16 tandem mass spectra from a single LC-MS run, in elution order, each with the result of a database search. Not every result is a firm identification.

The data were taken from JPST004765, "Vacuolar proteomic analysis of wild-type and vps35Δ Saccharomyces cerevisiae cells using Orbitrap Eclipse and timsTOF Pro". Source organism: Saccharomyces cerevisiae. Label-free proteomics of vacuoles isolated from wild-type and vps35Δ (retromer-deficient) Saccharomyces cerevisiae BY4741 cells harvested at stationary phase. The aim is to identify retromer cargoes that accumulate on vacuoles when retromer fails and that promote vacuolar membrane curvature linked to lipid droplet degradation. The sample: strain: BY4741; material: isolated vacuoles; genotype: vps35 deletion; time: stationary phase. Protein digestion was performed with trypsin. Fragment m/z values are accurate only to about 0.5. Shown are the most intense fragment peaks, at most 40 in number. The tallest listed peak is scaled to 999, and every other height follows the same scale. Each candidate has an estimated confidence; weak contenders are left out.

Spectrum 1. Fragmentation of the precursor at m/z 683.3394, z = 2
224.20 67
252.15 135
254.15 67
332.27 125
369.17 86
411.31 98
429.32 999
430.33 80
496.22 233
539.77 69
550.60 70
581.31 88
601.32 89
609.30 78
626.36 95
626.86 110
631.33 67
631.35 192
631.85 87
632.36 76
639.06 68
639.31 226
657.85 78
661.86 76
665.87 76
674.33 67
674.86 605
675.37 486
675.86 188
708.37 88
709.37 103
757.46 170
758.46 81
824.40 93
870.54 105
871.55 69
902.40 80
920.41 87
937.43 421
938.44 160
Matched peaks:
a2 224.20
b2 252.15
y2 332.27
y3-H2O 411.31
y3 429.32
y3 isotope 430.33
b4 496.22
a5 581.31
b5 609.30
y10++ 626.36
prec-H2O++ 674.33
b6 708.37
y6 757.46
y6 isotope 758.46
y7 870.54
y7 isotope 871.55
b8-NH3 920.41
b8 937.43
b8 isotope 938.44
Interpretation: NHDEIVNDPK[+57.0215]K - 0.70; else NHDEIVNDPKK[+57.0215] - 0.05

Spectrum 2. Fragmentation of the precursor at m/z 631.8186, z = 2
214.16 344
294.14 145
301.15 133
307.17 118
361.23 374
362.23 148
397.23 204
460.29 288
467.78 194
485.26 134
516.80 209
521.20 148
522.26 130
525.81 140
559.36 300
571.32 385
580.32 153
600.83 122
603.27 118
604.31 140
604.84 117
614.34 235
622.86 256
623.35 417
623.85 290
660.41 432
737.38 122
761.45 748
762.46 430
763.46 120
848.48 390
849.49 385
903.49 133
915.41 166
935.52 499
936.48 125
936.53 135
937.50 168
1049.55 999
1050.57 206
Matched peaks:
b2 214.16
y3 361.23
b4-H2O 397.23
y4 460.29
b5-NH3 485.26
y5 559.36
b6 603.27
prec-H2O++ 622.86
y6 660.41
y7 761.45
y7 isotope 762.46
y8 848.48
y9 935.52
y9 isotope 936.48
y10 1049.55
y10 isotope 1050.57
Interpretation: NVNSSTTVVN[+0.9840]AR - 0.90
Calculated monoisotopic mass: 1261.6262 Da | Source protein: Ras-like protein 2 (RAS2, P01120) | Residues whose order the peaks leave open: N1-V2, N10-R12

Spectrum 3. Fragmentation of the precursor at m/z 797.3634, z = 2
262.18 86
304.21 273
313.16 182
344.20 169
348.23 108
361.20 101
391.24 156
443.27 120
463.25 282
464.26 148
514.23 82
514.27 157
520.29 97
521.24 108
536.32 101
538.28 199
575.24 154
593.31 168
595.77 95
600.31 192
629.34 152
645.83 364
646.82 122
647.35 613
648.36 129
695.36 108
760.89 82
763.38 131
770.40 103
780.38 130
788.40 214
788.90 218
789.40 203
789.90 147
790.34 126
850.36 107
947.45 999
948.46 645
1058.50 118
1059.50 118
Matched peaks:
b3 304.21
y3 348.23
b4 391.24
y4 463.25
y9++ 538.28
y5 600.31
b6-H2O 629.34
y11++ 645.83
b6 647.35
b6 isotope 648.36
y12++ 695.36
y6 763.38
prec-H2O++ 788.40
y7 850.36
y8 947.45
y8 isotope 948.46
y9-NH3 1058.50
Interpretation: GFVSQQPSYHDSNK - 0.99
Calculated monoisotopic mass: 1592.7219 Da | Source protein: Protein HBT1 (HBT1, Q07653) | Residues whose order the peaks leave open: G1-F2, S12-K14

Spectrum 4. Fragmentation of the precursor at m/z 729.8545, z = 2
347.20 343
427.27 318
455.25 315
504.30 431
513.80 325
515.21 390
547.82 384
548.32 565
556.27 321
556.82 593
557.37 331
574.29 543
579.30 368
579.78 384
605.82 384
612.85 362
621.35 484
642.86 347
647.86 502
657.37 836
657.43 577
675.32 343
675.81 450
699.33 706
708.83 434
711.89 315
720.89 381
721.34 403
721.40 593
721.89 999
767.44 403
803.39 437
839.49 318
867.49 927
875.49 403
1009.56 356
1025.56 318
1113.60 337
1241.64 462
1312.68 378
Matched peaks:
y3 347.20
prec-H2O++ 720.89
b8 867.49
b10 1025.56
b12 1241.64
b13 1312.68
Interpretation: LTELTHATSASEAQ - 0.45

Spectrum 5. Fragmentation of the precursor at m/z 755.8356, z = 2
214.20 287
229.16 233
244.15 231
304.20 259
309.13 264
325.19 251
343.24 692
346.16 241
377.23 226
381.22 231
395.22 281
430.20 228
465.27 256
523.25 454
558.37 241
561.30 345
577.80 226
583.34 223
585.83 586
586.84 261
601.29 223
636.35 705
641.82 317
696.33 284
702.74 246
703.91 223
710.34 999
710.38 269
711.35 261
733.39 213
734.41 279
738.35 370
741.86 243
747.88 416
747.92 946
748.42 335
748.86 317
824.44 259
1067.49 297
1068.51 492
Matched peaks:
b2 229.16
y2 304.20
b3-H2O 325.19
b3 343.24
y10++ 641.82
y5 710.34
y8 1067.49
Interpretation: EVNTDELDQYER - 0.40

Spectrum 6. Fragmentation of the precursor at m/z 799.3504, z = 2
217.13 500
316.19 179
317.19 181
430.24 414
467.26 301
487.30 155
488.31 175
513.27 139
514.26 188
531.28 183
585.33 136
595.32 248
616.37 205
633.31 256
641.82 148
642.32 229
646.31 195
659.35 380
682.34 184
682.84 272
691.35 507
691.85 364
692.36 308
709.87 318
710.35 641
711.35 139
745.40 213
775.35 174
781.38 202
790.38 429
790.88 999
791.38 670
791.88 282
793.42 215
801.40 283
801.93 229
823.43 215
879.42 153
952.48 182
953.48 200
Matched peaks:
b2 217.13
b3 316.19
b4 430.24
y3 467.26
b5-H2O 513.27
b5-NH3 514.26
b5 531.28
y4 595.32
y10++ 641.82
b6 646.31
y11++ 691.35
y5 710.35
y5 isotope 711.35
b7 775.35
prec-H2O++ 790.38
y6 823.43
y7 952.48
Interpretation: SEVNTDELDQYER - 0.99
Calculated monoisotopic mass: 1596.6904 Da | Source protein: Protein CAJ1 (CAJ1, P39101) | Residues whose order the peaks leave open: S1-E2, Y11-R13

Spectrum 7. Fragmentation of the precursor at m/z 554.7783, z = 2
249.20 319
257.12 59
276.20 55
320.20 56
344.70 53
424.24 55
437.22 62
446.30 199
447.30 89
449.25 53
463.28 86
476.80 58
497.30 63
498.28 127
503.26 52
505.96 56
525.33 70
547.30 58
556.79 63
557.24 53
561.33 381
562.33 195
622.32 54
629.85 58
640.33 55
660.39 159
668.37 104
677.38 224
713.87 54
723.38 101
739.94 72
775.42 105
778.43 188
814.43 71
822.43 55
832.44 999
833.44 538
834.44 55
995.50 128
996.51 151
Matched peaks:
a2 249.20
y2 276.20
y4 446.30
b4 449.25
y9++ 498.28
y5 561.33
y6 660.39
y7 775.42
y8-H2O 814.43
y8 832.44
y9 995.50
Interpretation: LYGDVN[+0.9840]GLEK - 0.95
Calculated monoisotopic mass: 1107.5448 Da | Source protein: Protein disulfide isomerase MPD2 (MPD2, Q99316) | Residues whose order the peaks leave open: G7-L8, E9-K10

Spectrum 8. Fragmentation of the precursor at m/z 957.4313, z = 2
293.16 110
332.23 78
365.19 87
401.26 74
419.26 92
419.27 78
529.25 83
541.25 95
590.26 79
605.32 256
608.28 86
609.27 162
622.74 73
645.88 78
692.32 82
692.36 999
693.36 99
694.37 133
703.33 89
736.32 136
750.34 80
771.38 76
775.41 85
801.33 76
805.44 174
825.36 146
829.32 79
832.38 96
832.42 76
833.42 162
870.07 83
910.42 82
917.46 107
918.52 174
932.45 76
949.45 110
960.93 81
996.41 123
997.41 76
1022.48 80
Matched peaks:
y4 332.23
b3 365.19
y5-H2O 401.26
y5 419.26
y7 605.32
b5 609.27
y8 692.36
y8 isotope 693.36
y15++ 775.41
y9 805.44
y16++ 832.38
y10 918.52
b8 996.41
b8 isotope 997.41
Interpretation: SYNEN[+0.9840]QC[+57.0215]VIISGESGAGK - 0.65; else SYNENQ[+0.9840]C[+57.0215]VIISGESGAGK - 0.20; else SYN[+0.9840]ENQC[+57.0215]VIISGESGAGK - 0.05

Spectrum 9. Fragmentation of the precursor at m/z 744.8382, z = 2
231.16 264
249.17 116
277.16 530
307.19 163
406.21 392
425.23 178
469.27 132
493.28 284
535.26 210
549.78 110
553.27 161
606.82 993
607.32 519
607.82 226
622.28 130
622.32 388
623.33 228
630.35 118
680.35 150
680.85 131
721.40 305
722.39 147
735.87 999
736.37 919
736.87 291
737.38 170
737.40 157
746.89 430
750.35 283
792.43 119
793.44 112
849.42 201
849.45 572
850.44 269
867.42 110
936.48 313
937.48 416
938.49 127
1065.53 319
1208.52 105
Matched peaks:
a2 249.17
b2 277.16
y2 307.19
b3-H2O 406.21
y7++ 425.23
y3 493.28
b4-H2O 535.26
b4 553.27
y10++ 606.82
y4 622.32
y11++ 680.35
y5 721.40
y5 isotope 722.39
prec-H2O++ 735.87
b7-H2O 750.35
y6 792.43
y7 849.45
y7 isotope 850.44
b8 867.42
y8 936.48
y9 1065.53
Interpretation: EFFESGAVEK[+58.0055]C[+57.0215]K - 0.75

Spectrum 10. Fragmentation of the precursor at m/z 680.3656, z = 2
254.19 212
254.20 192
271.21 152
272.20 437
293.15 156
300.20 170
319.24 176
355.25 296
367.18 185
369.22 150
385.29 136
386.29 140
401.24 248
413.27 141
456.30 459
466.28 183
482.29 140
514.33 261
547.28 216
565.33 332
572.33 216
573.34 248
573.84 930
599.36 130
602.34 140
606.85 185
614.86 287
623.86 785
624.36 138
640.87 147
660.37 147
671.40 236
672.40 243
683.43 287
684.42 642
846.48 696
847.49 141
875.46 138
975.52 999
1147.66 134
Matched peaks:
b3-H2O 254.19
b3 272.20
y3 355.25
b4-H2O 367.18
b4 385.29
y4 456.30
b5 514.33
y10++ 573.34
y11-H2O++ 614.86
y11++ 623.86
prec-H2O++ 671.40
y6 683.43
y7 846.48
y7 isotope 847.49
y8 975.52
Interpretation: LTGLEYNLTHAK - 0.99
Calculated monoisotopic mass: 1358.7194 Da | Source protein: Protein SCP160 (SCP160, P06105) | Residues whose order the peaks leave open: N7-L8, H10-K12

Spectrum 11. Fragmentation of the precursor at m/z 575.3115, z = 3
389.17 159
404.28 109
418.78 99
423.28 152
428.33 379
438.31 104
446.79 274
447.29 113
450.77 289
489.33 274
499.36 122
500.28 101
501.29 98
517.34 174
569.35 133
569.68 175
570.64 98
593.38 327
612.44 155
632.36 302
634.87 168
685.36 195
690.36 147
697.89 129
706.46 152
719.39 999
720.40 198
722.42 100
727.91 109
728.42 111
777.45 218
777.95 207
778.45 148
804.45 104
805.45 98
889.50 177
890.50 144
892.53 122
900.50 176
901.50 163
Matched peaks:
y4-H2O or a4 428.33
b8++ 446.79
y5-H2O 499.36
y5 517.34
prec-H2O+++ 569.68
b5 593.38
y6 632.36
y12++ 634.87
b6 706.46
y7 719.39
y7 isotope 720.40
y13++ 727.91
y14++ 777.45
y9 889.50
b8 892.53
Interpretation: GLVK[+58.0055]HLEGISDADIAK - 0.75

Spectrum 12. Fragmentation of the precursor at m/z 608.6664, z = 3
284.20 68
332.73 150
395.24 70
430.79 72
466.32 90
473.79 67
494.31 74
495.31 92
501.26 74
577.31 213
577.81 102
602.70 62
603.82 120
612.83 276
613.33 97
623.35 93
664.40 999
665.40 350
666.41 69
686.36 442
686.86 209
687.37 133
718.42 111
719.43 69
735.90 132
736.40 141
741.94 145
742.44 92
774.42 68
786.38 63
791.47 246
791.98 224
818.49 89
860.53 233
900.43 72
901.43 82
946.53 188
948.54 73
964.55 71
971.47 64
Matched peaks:
y4++ 284.20
y5++ 332.73
y7++ 430.79
b9-H2O++ 473.79
y8++ or y13+++ 495.31
prec-H2O+++ 602.70
b6 623.35
y5 664.40
y5 isotope 665.40
b7-H2O 718.42
b7 736.40
y13++ 741.94
y14++ 791.47
y7 860.53
b9-H2O 946.53
b9 964.55
y8-H2O 971.47
Interpretation: ELVGSHLVEPVPK[+58.0055]FSK - 0.65; else ELVGSHLVEPVPKFSK[+58.0055] - 0.05

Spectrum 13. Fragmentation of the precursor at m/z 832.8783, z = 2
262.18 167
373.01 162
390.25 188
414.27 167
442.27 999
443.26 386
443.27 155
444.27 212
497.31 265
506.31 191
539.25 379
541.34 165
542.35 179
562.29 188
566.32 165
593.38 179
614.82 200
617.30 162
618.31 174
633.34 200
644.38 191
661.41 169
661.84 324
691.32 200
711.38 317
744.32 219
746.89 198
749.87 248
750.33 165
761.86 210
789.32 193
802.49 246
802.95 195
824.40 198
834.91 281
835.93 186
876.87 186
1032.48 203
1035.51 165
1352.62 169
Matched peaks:
y2 262.18
a4 414.27
b4 442.27
b4 isotope 443.26
y8++ 497.31
b5 541.34
y5 633.34
a6 644.38
b9 1032.48
y11 1352.62
Interpretation: NVVEVMDMNEIEDK - 0.95
Calculated monoisotopic mass: 1663.7433 Da | Source protein: 26S proteasome regulatory subunit 6A (RPT5, P33297) | Residues whose order the peaks leave open: N1-V3, D7-N9, E10-E12, D13-K14

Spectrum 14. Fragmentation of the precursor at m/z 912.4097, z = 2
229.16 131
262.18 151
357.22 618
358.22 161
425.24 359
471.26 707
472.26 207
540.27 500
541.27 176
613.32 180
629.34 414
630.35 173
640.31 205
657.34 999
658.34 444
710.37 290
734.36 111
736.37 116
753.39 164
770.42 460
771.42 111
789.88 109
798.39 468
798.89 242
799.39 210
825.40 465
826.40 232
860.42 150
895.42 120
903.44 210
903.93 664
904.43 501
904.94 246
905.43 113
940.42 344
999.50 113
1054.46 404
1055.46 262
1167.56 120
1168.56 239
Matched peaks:
b2 229.16
y2 262.18
b3 357.22
b3 isotope 358.22
y3 425.24
b4 471.26
b4 isotope 472.26
y4 540.27
y4 isotope 541.27
a5 629.34
b5-NH3 640.31
b5 657.34
b5 isotope 658.34
y6 710.37
y12++ 734.36
b6-NH3 753.39
b6 770.42
b6 isotope 771.42
y13++ 798.39
y7 825.40
y7 isotope 826.40
prec-H2O++ 903.44
y8 940.42
b8 999.50
y9 1054.46
y9 isotope 1055.46
y10 1167.56
Interpretation: DLQNWLNDN[+0.9840]GIDYDK - 0.98
Calculated monoisotopic mass: 1822.8010 Da | Source protein: Meiotic sister chromatid recombination protein 1 (MSC1, Q03104) | Residues whose order the peaks leave open: D1-L2, G10-I11, D14-K15

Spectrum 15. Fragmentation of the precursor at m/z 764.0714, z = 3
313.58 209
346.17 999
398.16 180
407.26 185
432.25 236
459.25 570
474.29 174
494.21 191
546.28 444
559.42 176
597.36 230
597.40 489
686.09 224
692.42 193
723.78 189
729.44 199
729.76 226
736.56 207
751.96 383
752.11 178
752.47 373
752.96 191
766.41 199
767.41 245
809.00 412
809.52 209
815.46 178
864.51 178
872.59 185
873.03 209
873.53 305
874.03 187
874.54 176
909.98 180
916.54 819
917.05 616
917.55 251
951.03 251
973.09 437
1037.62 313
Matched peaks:
b3 346.17
b4 459.25
b5 546.28
y5 559.42
y19+++ 692.42
b14-H2O++ 736.56
y14++ 751.96
y8 872.59
y16++ 873.03
b17++ 909.98
y17++ 916.54
y18++ 973.09
y19++ 1037.62
Interpretation: SEELSEIDASTAK[+57.0215]ALESILVK - 0.35

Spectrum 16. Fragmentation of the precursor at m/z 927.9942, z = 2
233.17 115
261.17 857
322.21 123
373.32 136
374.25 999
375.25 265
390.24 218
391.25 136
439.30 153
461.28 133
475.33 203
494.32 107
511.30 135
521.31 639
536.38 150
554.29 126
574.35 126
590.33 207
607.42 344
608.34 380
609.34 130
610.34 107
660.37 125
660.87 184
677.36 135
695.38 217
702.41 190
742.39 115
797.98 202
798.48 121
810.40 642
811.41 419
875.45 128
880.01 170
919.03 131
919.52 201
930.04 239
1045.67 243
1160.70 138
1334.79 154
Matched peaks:
a2 233.17
b2 261.17
y3 373.32
b3 374.25
b3 isotope 375.25
b4 521.31
y4 536.38
b5-H2O 590.33
y5 607.42
b5 608.34
b5 isotope 609.34
b6-H2O 677.36
b6 695.38
y14++ 797.98
b7 810.40
b7 isotope 811.41
prec-H2O++ 919.03
y9 1045.67
y10 1160.70
y12 1334.79
Interpretation: PYIFSSDPVLEAYLIK - 0.99
Calculated monoisotopic mass: 1853.9815 Da | Source protein: ULP1-interacting protein 3 (UIP3, P39547) | Residues whose order the peaks leave open: P1-Y2, P8-E11, L14-K16